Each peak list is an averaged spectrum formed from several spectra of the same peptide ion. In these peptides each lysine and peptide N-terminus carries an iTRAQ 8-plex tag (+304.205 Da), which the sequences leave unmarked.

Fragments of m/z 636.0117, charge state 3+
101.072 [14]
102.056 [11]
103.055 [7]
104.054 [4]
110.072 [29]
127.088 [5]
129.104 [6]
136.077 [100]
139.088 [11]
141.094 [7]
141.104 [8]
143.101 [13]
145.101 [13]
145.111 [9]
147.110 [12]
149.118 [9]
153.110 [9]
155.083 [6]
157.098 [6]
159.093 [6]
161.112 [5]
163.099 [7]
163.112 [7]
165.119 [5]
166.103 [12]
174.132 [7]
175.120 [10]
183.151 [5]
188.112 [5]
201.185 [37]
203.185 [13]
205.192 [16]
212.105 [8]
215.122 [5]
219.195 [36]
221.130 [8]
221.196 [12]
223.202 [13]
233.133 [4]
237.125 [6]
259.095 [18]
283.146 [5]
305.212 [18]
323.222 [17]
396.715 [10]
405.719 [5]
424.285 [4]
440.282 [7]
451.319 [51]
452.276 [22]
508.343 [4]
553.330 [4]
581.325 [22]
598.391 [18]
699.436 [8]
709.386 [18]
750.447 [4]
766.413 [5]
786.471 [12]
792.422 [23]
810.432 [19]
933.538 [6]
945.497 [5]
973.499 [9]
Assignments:
451.319,y(1) +K
598.391,y(2) +F
699.436,y(3) +T
786.471,y(4) +S
933.538,y(5) +F
581.325,b(2) +FE
709.386,b(3) +Q
810.432,b(4) +T
973.499,b(5) +Y
792.422,b(4)-H2O
424.285,a(1)
553.330,a(2)
945.497,a(5)
101.072,Q immonium
102.056,E immonium
136.077,Y immonium
305.212,intact tag
Candidate peptides:
* FEQTYFSTFK (0.99)
Mods: only the fixed ones
Molecular formula: C77[13C]14H132N18[15N]2O24
Monoisotopic mass: 1905.0134 Da
Share of listed intensity explained: 42%
Source protein: Acetyl-coenzyme A synthetase (acs, P27550)
Species: Escherichia coli
Residues whose order the peaks leave open: F1-E2

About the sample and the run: The specimen is from Escherichia coli. These are HCD spectra.